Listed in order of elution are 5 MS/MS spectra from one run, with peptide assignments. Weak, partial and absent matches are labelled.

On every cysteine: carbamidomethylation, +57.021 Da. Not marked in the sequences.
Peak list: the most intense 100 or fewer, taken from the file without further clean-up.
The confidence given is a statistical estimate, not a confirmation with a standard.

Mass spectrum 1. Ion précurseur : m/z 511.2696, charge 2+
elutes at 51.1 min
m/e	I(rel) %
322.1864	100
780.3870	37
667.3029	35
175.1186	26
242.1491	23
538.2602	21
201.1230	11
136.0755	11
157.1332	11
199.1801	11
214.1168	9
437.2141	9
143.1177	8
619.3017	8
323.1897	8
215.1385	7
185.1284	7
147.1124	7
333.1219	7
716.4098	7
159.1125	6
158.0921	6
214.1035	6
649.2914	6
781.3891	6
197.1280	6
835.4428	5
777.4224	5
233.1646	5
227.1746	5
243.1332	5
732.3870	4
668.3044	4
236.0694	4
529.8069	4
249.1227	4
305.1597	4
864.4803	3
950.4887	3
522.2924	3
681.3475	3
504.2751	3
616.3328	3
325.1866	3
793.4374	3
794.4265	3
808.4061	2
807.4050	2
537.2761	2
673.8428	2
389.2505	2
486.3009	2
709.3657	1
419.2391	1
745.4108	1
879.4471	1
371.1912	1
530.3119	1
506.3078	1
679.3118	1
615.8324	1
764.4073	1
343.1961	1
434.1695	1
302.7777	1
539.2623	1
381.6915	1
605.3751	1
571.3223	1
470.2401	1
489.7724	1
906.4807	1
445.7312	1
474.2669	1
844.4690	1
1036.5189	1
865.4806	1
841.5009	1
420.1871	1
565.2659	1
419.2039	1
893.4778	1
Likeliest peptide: AGIIETN(deam)FR [confident]
Identified fragments: y1 +R at 175.1186; y2 +F at 322.1864; y3 +N(deam) at 437.2141; y4 +T at 538.2602; y5 +E at 667.3029; y6 +I at 780.3870; y7 +I at 893.4778; y8 +G at 950.4887; b3 +AGI at 242.1491; y1-NH3 at 158.0921; y2-NH3 at 305.1597; y3-H2O at 419.2039; y3-NH3 at 420.1871; y5-H2O at 649.2914; y6-H2O++ at 381.6915; II-CO internal at 199.1801; IE-CO internal at 215.1385; II internal at 227.1746; IE internal at 243.1332; y2 13C at 323.1897; y4 13C at 539.2623; y5 13C at 668.3044; y6 13C at 781.3891

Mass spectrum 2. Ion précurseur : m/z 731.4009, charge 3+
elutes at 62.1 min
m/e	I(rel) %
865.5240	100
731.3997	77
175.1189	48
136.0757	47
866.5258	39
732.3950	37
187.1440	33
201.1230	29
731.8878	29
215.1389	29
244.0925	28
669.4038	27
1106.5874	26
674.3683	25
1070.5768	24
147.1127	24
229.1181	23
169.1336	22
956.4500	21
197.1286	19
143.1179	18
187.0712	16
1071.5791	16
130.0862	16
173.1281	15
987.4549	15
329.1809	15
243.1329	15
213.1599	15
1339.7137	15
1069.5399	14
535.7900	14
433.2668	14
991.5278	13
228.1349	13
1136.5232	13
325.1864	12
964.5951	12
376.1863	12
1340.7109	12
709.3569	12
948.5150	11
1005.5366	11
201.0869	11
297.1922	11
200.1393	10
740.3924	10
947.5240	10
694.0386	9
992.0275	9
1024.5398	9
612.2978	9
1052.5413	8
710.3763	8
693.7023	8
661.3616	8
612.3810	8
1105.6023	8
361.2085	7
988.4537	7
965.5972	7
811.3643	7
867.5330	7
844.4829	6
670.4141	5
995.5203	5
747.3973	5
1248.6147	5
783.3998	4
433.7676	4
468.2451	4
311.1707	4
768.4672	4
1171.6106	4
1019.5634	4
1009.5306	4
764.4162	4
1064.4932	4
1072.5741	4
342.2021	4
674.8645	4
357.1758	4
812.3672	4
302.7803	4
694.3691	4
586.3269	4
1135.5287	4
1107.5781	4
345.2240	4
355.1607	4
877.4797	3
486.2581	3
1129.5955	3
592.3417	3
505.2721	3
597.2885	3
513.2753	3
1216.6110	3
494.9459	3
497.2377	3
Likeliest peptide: GM(ox)PVKNTGAN(deam)IQVPVGPAVLGR [tentative]; GM(ox)PVKN(deam)TGANIQVPVGPAVLGR [doubtful]
Identified fragments for the first candidate: y1 +R at 175.1189; y3 +LG at 345.2240; y6 +PAV at 612.3810; y7 +G at 669.4038; y8 +V at 768.4672; y9 +P at 865.5240; y9++ at 433.2668; y10 +V at 964.5951; b10 at 987.4549; b21++ at 1009.5306; prec+++ at 731.3997; GAN(deam) internal at 244.0925; QVP internal at 325.1864; N(deam)IQ internal at 357.1758; y9++ 13C at 433.7676; y9 13C at 866.5258; y9 13C2 at 867.5330; y10 13C at 965.5972; b10 13C at 988.4537

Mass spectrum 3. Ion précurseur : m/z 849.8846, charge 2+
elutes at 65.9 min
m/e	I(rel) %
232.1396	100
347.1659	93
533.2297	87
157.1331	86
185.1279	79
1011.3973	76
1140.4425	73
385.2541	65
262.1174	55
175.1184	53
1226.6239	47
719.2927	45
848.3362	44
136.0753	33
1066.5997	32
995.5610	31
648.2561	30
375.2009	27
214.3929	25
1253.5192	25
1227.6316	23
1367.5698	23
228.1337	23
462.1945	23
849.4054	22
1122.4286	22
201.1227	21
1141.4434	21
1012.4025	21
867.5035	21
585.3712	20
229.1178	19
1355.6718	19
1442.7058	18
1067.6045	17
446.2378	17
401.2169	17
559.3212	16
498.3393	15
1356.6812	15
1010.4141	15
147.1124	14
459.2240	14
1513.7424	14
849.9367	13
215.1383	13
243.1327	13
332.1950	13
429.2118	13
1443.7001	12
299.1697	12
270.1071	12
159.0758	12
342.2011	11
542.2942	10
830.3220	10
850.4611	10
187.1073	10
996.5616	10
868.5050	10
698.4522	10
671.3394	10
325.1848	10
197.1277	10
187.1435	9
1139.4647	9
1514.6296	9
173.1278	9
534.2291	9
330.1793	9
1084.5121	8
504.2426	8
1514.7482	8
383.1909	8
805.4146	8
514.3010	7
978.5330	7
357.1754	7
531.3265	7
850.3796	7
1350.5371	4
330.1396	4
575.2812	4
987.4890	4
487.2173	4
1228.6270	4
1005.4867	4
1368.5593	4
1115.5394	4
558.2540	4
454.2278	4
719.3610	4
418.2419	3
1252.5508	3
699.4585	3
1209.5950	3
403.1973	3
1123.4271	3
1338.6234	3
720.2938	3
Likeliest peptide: AIFNLEYEAN(deam)ADN(deam)GR [confident]
Identified fragments: y1 +R at 175.1184; y2 +G at 232.1396; y3 +N(deam) at 347.1659; y4 +D at 462.1945; y5 +A at 533.2297; y6 +N(deam) at 648.2561; y7 +A at 719.2927; y9 +YE at 1011.3973; y10 +E at 1140.4425; y11 +L at 1253.5192; y12 +N at 1367.5698; y13 +F at 1514.6296; b2 +AI at 185.1279; b3 +F at 332.1950; b4 +N at 446.2378; b5 +L at 559.3212; y3-NH3 at 330.1396; y8-H2O at 830.3220; y10-H2O at 1122.4286; y12-NH3 at 1350.5371; b4-NH3 at 429.2118; b5-NH3 at 542.2942; b6-NH3 at 671.3394; a2 at 157.1331; a4 at 418.2419; a5 at 531.3265; LE-CO internal at 215.1383; NL internal at 228.1337; LE internal at 243.1327; FN internal at 262.1174; NLE internal at 357.1754; IFN internal at 375.2009; FNLE internal at 504.2426; imm Y at 136.0753; y5 13C at 534.2291; y7 13C at 720.2938; y9 13C at 1012.4025; y10-H2O 13C at 1123.4271; y10 13C at 1141.4434

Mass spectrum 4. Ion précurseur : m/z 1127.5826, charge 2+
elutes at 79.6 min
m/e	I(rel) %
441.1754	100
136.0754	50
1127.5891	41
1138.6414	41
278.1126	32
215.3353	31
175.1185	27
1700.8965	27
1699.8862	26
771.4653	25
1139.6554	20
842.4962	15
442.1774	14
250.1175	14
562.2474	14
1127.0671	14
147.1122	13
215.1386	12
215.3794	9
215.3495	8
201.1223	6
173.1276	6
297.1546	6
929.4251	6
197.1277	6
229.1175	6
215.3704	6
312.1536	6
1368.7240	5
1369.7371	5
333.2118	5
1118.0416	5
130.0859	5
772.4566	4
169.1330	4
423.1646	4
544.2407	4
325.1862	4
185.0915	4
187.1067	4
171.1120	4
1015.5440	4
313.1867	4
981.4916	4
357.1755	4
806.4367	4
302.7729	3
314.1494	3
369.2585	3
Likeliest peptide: NYYIPSFTEPAQAPELVVSK selected as M+1 [fairly confident]
Identified fragments: y1 +K at 147.1122; y3 +VS at 333.2118; y7 at 771.4653; y8 +A at 842.4962; y11 +PAQ at 1138.6414; y13 +TE at 1368.7240; y16 +PSF at 1699.8862; b2 +NY at 278.1126; b3 +Y at 441.1754; y1-NH3 at 130.0859; b3-H2O at 423.1646; a2 at 250.1175; prec++ at 1127.0671; PS internal at 185.0915; VS internal at 187.1067; PAQ internal at 297.1546; PSFTE internal at 562.2474; imm Y at 136.0754; b3 13C at 442.1774; y13 13C at 1369.7371; y16 13C at 1700.8965

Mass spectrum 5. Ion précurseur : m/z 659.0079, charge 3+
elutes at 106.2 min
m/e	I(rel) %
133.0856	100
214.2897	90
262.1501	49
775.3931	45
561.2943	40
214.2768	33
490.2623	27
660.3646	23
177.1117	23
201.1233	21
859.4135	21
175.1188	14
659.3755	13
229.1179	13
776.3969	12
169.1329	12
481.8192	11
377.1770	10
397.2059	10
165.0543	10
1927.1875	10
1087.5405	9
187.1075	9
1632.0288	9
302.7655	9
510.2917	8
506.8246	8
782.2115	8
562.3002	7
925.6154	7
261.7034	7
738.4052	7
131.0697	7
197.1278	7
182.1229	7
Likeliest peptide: VEPVAELFSDIDVAIDSR [confident]
Identified fragments: y1 +R at 175.1188; y2 +S at 262.1501; y3 +D at 377.1770; y4 +I at 490.2623; y5 +A at 561.2943; y7 +DV at 775.3931; b2 +VE at 229.1179; b7 at 738.4052; b10 +FSD at 1087.5405; a2 at 201.1233; EPVA internal at 397.2059; PVAEL internal at 510.2917; y5 13C at 562.3002; y7 13C at 776.3969

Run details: The protease used was trypsin. The data come from Q Exactive.